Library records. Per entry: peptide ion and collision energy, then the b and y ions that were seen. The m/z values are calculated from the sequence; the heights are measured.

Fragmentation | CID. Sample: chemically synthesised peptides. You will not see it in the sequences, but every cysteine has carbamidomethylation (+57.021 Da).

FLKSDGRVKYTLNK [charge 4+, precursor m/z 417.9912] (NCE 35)
* mz:131.081 int:1 = y(2)++
* mz:147.113 int:1 = y(1)
* mz:187.624 int:1 = y(3)++
* mz:238.147 int:1 = y(4)++
* mz:238.647 int:1 = b(4)++
* mz:256.153 int:1 = y(6)+++
* mz:261.156 int:2 = y(2)
* mz:261.160 int:2 = b(2)
* mz:289.176 int:1 = y(7)+++
* mz:296.160 int:1 = b(5)++
* mz:319.679 int:1 = y(5)++
* mz:341.210 int:1 = y(8)+++
* mz:344.538 int:1 = b(9)+++
* mz:360.217 int:100 = y(9)+++
* mz:374.240 int:2 = y(3)
* mz:383.727 int:1 = y(6)++
* mz:389.255 int:1 = b(3)
* mz:398.893 int:2 = b(10)+++
* mz:402.722 int:1 = b(7)++
* mz:427.570 int:1 = y(11)+++
* mz:432.575 int:1 = b(11)+++
* mz:433.261 int:1 = y(7)++
* mz:470.268 int:20 = y(12)+++
* mz:470.270 int:20 = b(12)+++
* mz:475.287 int:6 = y(4)
* mz:476.287 int:3 = b(4)
* mz:508.284 int:9 = b(13)+++
* mz:511.311 int:1 = y(8)++
* mz:516.303 int:3 = b(9)++
* mz:539.822 int:1 = y(9)++
* mz:591.314 int:25 = b(5)
* mz:597.336 int:1 = y(10)++
* mz:597.835 int:1 = b(10)++
* mz:638.351 int:1 = y(5)
* mz:640.852 int:4 = y(11)++
* mz:648.335 int:1 = b(6)
* mz:648.359 int:1 = b(11)++
* mz:704.899 int:1 = y(12)++
* mz:704.901 int:1 = b(12)++
* mz:761.441 int:1 = y(13)++
* mz:766.446 int:1 = y(6)
* mz:804.436 int:1 = b(7)
* mz:865.514 int:1 = y(7)
* mz:903.505 int:1 = b(8)
* mz:1021.615 int:1 = y(8)
* mz:1031.600 int:1 = b(9)

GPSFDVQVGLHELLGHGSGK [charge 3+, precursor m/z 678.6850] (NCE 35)
* mz:204.134 int:1 = y(2)
* mz:242.114 int:4 = b(3)
* mz:243.127 int:1 = y(5)++
* mz:291.166 int:1 = y(3)
* mz:328.180 int:1 = y(7)++
* mz:348.188 int:2 = y(4)
* mz:389.182 int:3 = b(4)
* mz:449.243 int:1 = y(9)++
* mz:485.247 int:4 = y(5)
* mz:504.209 int:6 = b(5)
* mz:517.773 int:7 = y(10)++
* mz:542.268 int:10 = y(6)
* mz:569.288 int:2 = b(11)++
* mz:574.315 int:2 = y(11)++
* mz:602.825 int:35 = y(12)++
* mz:603.277 int:35 = b(6)
* mz:633.809 int:5 = b(12)++
* mz:652.359 int:25 = y(13)++
* mz:655.352 int:9 = y(7)
* mz:690.351 int:1 = b(13)++
* mz:716.389 int:23 = y(14)++
* mz:731.336 int:3 = b(7)
* mz:746.893 int:3 = b(14)++
* mz:765.923 int:57 = y(15)++
* mz:768.436 int:5 = y(8)
* mz:775.404 int:3 = b(15)++
* mz:823.436 int:89 = y(16)++
* mz:830.404 int:6 = b(8)
* mz:843.934 int:2 = b(16)++
* mz:872.444 int:2 = b(17)++
* mz:887.426 int:5 = b(9)
* mz:896.971 int:86 = y(17)++
* mz:897.479 int:86 = y(9)
* mz:915.960 int:1 = b(18)++
* mz:940.487 int:100 = y(18)++
* mz:944.471 int:5 = b(19)++
* mz:989.013 int:1 = y(19)++
* mz:1000.510 int:1 = b(10)
* mz:1034.538 int:2 = y(10)
* mz:1137.569 int:1 = b(11)
* mz:1147.622 int:1 = y(11)
* mz:1204.643 int:2 = y(12)
* mz:1266.611 int:1 = b(12)
* mz:1303.712 int:1 = y(13)
* mz:1379.695 int:1 = b(13)
* mz:1431.770 int:1 = y(14)
* mz:1492.779 int:1 = b(14)
* mz:1549.801 int:1 = b(15)

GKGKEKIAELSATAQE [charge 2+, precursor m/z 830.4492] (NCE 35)
* mz:243.145 int:1 = b(3)
* mz:276.119 int:4 = y(2)
* mz:347.156 int:3 = y(3)
* mz:371.240 int:3 = b(4)
* mz:448.204 int:7 = y(4)
* mz:471.274 int:1 = b(9)++
* mz:500.283 int:3 = b(5)
* mz:519.241 int:4 = y(5)
* mz:527.816 int:1 = b(10)++
* mz:571.332 int:3 = b(11)++
* mz:606.273 int:15 = y(6)
* mz:628.378 int:11 = b(6)
* mz:645.333 int:1 = y(12)++
* mz:657.375 int:46 = b(13)++
* mz:692.893 int:44 = b(14)++
* mz:709.380 int:1 = y(13)++
* mz:719.357 int:12 = y(7)
* mz:737.891 int:18 = y(14)++
* mz:741.462 int:29 = b(7)
* mz:756.923 int:100 = b(15)++
* mz:801.938 int:3 = y(15)++
* mz:812.499 int:54 = b(8)
* mz:848.400 int:3 = y(8)
* mz:919.437 int:10 = y(9)
* mz:941.541 int:29 = b(9)
* mz:1032.521 int:3 = y(10)
* mz:1054.625 int:54 = b(10)
* mz:1141.658 int:18 = b(11)
* mz:1160.616 int:6 = y(11)
* mz:1212.695 int:21 = b(12)
* mz:1289.658 int:6 = y(12)
* mz:1313.742 int:14 = b(13)
* mz:1384.779 int:26 = b(14)
* mz:1417.753 int:1 = y(13)
* mz:1474.775 int:2 = y(14)

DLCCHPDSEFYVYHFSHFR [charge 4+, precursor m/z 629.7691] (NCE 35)
* mz:229.118 int:4 = b(2)
* mz:230.127 int:1 = y(3)++
* mz:231.787 int:1 = y(5)+++
* mz:322.187 int:1 = y(2)
* mz:331.828 int:1 = y(7)+++
* mz:347.177 int:1 = y(5)++
* mz:389.149 int:2 = b(3)
* mz:392.149 int:1 = b(6)++
* mz:415.706 int:1 = y(6)++
* mz:419.205 int:1 = y(9)+++
* mz:449.663 int:1 = b(7)++
* mz:459.246 int:1 = y(3)
* mz:468.228 int:2 = y(10)+++
* mz:497.238 int:3 = y(7)++
* mz:511.242 int:1 = y(11)+++
* mz:540.253 int:1 = y(12)+++
* mz:546.278 int:2 = y(4)
* mz:546.772 int:2 = y(8)++
* mz:549.180 int:1 = b(4)
* mz:557.700 int:1 = b(9)++
* mz:578.595 int:1 = y(13)+++
* mz:608.577 int:2 = b(14)+++
* mz:610.946 int:3 = y(14)+++
* mz:656.632 int:6 = y(15)+++
* mz:686.238 int:2 = b(5)
* mz:686.610 int:2 = b(16)+++
* mz:693.347 int:2 = y(5)
* mz:701.838 int:6 = y(10)++
* mz:709.976 int:34 = y(16)+++
* mz:712.766 int:1 = b(11)++
* mz:732.296 int:1 = b(17)+++
* mz:763.319 int:100 = y(17)+++
* mz:766.359 int:1 = y(11)++
* mz:781.319 int:1 = b(18)+++
* mz:783.291 int:1 = b(6)
* mz:809.875 int:1 = y(12)++
* mz:843.832 int:2 = b(13)++
* mz:867.389 int:1 = y(13)++
* mz:898.318 int:1 = b(7)
* mz:912.361 int:1 = b(14)++
* mz:915.915 int:6 = y(14)++
* mz:984.445 int:2 = y(15)++
* mz:985.350 int:1 = b(8)
* mz:993.469 int:1 = y(7)
* mz:1064.460 int:1 = y(16)++
* mz:1092.537 int:1 = y(8)
* mz:1114.393 int:1 = b(9)
* mz:1201.017 int:1 = y(18)++
* mz:1255.601 int:1 = y(9)
* mz:1261.461 int:1 = b(10)